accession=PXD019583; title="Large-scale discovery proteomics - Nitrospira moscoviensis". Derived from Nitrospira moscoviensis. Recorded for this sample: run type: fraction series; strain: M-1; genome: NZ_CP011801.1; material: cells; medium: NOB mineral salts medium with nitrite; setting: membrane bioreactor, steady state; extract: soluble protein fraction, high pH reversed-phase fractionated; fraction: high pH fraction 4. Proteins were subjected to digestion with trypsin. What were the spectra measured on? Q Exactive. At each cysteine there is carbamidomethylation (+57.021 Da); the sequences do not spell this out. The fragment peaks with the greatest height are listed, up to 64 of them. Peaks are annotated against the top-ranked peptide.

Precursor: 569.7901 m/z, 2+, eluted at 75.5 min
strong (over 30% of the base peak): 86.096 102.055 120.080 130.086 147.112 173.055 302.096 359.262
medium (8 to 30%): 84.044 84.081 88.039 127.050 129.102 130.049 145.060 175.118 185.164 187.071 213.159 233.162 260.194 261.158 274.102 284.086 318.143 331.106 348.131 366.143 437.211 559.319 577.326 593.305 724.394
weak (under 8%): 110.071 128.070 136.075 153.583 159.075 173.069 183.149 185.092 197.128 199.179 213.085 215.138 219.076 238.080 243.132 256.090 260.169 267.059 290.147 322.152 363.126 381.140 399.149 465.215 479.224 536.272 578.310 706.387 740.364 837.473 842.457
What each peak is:
147.112,y1 +K
260.194,y2 +I
359.262,y3 +V
577.326,y4 +W(diox)
724.394,y5 +F
837.473,y6 +L
173.055,b2 +DG
302.096,b3 +E
129.102,y1-H2O
130.086,y1-NH3
559.319,y4-H2O
284.086,b3-H2O
88.039,a1
145.060,a2
274.102,a3
159.075,int. GE-CO
185.164,int. VI-CO
187.071,int. GE
213.159,int. VI
215.138,int. EL-CO
233.162,int. LF-CO
243.132,int. EL
261.158,int. LF
290.147,int. W(diox)V-CO
318.143,int. W(diox)V
366.143,int. FW(diox)
479.224,int. LFW(diox)
84.044,immonium E-H2O
84.081,immonium K-NH3
86.096,immonium L/I
102.055,immonium E
120.080,immonium F
ID: DGELFW(diox)VIK
Probability correct: 80%
Alternative assignments: DGEIFW(diox)VIK (confidence 10%)
The sequence fits with Ile and with Leu.
Precursor neutral mass: 1137.566 Da